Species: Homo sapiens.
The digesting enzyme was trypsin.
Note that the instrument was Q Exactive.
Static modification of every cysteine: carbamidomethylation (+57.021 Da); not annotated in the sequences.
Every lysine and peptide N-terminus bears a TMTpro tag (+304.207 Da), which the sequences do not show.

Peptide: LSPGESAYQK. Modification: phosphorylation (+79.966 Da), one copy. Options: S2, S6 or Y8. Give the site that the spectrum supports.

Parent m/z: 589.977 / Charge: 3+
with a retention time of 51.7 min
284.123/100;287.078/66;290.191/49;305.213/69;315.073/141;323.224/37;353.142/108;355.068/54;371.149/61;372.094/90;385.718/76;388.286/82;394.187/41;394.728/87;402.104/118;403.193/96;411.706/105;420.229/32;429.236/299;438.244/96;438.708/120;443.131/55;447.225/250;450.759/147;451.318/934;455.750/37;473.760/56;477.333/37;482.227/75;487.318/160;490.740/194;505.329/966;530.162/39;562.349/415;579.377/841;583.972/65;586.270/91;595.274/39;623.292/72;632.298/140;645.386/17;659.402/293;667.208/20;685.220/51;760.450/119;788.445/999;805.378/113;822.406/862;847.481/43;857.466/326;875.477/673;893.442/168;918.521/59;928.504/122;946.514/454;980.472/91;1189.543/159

The site is Y8: LSPGESAY[+79.9663]QK. Checked against y3 at 822.406, b6 at 875.477 and b7 at 946.514: Y8 fits, no fit for S6. b2 at 505.329, b5 at 788.445 and y3 at 822.406 can be matched with the modification on Y8, but not with it on S2.

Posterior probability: 99%
Matched peaks: 451.318 [y1], 579.377 [y2], 290.191 [y2++], 822.406 [y3], 411.706 [y3++], 893.442 [y4], 447.225 [y4++], 980.472 [y5], 490.740 [y5++], 632.298 [y8++], 505.329 [b2], 659.402 [b4], 788.445 [b5], 875.477 [b6], 946.514 [b7], 1189.543 [b8], 562.349 [y2-NH3], 805.378 [y3-NH3], 403.193 [y3-NH3++], 438.708 [y4-NH3++], 482.227 [y5-NH3++], 623.292 [y8-H2O++], 487.318 [b2-H2O], 857.466 [b6-H2O], 928.504 [b7-H2O], 477.333 [a2], 760.450 [a5], 847.481 [a6], 918.521 [a7], 583.972 [parent-H2O+++], 284.123 [int(PGE)], 287.078 [int(AY[+79.9663]-CO)], 315.073 [int(AY[+79.9663])], 372.094 [int(Y[+79.9663]Q)], 402.104 [int(SAY[+79.9663])], 443.131 [int(AY[+79.9663]Q)], 530.162 [int(SAY[+79.9663]Q)], 685.220 [int(PGESAY[+79.9663])], 305.213 [tag ion]